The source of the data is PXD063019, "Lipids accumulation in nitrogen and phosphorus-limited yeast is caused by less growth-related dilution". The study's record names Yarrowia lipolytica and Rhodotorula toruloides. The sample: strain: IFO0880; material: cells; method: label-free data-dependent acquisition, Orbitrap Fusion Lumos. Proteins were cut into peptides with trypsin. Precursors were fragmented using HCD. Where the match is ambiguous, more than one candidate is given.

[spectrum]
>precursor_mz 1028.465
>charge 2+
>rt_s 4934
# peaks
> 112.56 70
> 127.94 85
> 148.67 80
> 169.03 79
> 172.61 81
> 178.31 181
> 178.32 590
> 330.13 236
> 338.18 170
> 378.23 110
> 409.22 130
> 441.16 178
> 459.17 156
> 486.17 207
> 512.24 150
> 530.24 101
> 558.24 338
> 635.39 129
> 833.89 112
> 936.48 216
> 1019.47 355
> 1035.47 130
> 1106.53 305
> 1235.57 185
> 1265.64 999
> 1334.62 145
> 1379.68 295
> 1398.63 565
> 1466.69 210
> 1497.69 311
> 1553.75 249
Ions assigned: 338.18 is y2 +YR; 409.22 is y3 +A; 635.39 is y5 +II; 936.48 is y7 +WD; 1265.64 is y10 +PTM; 1379.68 is y11 +N; 1466.69 is y12 +S; 1553.75 is y13 +S; 486.17 is b4-NH3; 1019.47 is parent-H2O++
Candidates, best first:
* QDMQSSNPTMWDIIAYR [almost certain]
PTMs: none | Calculated mass: 2054.9190 Da | Explained intensity: 41% | Cleavages seen: 8 of 16 | Measured neutral mass: 2054.915 Da | Residues whose order the peaks leave open: Q1-Q4, P8-M10, W11-D12, Y16-R17
Another precursor seems to contribute: EVDDVVYEADC(+125.05)AM(+15.99)ITIK/2 at m/z 1027.97, with 459.17 is b4; 558.24 is b5; 1106.53 is y9; 1235.57 is y10; 1398.63 is y11; 1497.69 is y12